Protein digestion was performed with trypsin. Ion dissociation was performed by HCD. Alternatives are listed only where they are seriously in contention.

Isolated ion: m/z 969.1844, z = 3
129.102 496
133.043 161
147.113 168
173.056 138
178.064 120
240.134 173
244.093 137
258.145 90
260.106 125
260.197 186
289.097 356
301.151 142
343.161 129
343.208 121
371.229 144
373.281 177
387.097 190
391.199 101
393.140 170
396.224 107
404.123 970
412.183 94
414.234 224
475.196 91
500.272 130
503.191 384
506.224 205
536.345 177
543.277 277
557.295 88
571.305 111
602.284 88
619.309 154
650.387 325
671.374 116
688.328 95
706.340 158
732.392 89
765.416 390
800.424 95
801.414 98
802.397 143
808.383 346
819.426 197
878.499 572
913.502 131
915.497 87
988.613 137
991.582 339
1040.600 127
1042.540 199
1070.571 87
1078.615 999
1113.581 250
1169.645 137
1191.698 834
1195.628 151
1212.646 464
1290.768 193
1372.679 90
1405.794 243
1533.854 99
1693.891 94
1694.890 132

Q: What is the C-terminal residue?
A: K, lysine.

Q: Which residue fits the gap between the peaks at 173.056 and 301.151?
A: Gap: 128.095 | Match: lysine (K) | Residue mass: 128.095

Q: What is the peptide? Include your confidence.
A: (carb)-EKIEKELEAVC(cam)QDVLSLLDNYLIK 99%

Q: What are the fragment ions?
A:
129.10: y1-H2O
133.04: imm(C(cam))
147.11: y1
173.06: b1
240.13: int(EK-H2O)
244.09: int(QD)
258.15: int(EK)
260.11: int(VC(cam))
260.20: y2
289.10: int(C(cam)Q)
301.15: b2
343.16: int(QDV)
371.23: int(KIE)
373.28: y3
391.20: int(NYL)
393.14: int(DNY)
396.22: b3-H2O
404.12: int(C(cam)QD)
414.23: b3
500.27: int(IEKE)
503.19: int(VC(cam)QD)
506.22: int(LDNY)
536.35: y4
543.28: b4
557.30: b9^2
650.39: y5
671.37: b5
765.42: y6
808.38: b13^2
878.50: y7
913.50: b7
991.58: y8
1042.54: b8
1078.62: y9
1113.58: b9
1191.70: y10
1195.63: b10-NH3
1212.65: b10
1290.77: y11
1372.68: b11
1405.79: y12
1533.85: y13
1693.89: y14
1694.89: y14 M+1